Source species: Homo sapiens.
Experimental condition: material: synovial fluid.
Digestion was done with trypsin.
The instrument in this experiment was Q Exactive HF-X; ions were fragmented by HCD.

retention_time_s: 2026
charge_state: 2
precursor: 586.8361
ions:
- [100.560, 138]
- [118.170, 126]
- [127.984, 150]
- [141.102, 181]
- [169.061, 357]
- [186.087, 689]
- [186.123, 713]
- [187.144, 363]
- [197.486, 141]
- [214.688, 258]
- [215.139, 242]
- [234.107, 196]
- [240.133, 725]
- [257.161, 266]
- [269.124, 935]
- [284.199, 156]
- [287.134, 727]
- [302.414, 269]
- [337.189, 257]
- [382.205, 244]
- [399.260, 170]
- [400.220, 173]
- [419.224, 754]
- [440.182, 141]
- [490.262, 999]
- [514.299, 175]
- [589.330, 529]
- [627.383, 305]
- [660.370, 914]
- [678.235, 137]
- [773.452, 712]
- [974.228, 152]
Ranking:
#1 GQTLLAVAK[+57.0215]SQ [highly likely, 90%]
Chemical formula: C50H89N15O17
Theoretical neutral mass: 1171.6561 Da
Error: +1.3 ppm
Share of listed intensity explained: 69%
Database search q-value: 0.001
From protein: Leucine-rich alpha-2-glycoprotein (LRG1, P02750)
Protein positions: 337-347
Neutral mass: 1171.658 Da
Ions assigned: 490.262 -> y4; 269.124 -> b3-H2O; 660.370 -> y6; 419.224 -> y3; 287.134 -> b3; 773.452 -> y7; 186.087 -> b2; 589.330 -> y5; 187.144 -> int(TL-CO); 169.061 -> b2-NH3; 257.161 -> int(AK[+57.0215]); 382.205 -> b4-H2O; 215.139 -> int(TL); 234.107 -> y2; 400.220 -> b4; 399.260 -> int(TLLA); 284.199 -> int(LAV)